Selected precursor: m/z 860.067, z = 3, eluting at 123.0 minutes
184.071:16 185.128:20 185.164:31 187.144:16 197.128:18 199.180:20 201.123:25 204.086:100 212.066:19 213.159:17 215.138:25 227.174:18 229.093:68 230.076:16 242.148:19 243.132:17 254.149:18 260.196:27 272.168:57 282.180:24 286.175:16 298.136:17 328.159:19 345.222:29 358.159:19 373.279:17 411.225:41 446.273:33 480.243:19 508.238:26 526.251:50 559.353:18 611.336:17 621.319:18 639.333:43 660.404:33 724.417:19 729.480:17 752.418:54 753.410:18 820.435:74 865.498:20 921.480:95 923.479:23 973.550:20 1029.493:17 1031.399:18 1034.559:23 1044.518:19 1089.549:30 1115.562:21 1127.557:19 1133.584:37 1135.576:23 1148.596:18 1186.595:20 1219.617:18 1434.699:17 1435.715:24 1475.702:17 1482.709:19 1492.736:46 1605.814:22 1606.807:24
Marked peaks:
* 260.196 = y(2) +IK
* 373.279 = y(3) +L
* 187.144 = y(3)^2+
* 729.480 = y(7)
* 973.550 = y(9) +DE
* 1133.584 = y(10) +C[Carbamidomethyl]
* 1434.699 = y(13) +SDV
* 1031.399 = b(9)
* 1115.562 = y(10)-H2O
* 1435.715 = y(13) 13C
Best hit: MC[Carbamidomethyl]SYGDFVALSDVC[Carbamidomethyl]DEATALLIK (90%)
Modified residues: carbamidomethylation on C2 and carbamidomethylation on C14
Elemental formula: C111H176N26O38S3
Theoretical neutral mass: 2577.1801 Da
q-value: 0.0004

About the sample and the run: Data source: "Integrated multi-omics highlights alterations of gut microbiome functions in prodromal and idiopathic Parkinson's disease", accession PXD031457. Sample details: organism: human gut metagenome; material: feces. The protease here was trypsin. Analysis was carried out on Q Exactive HF.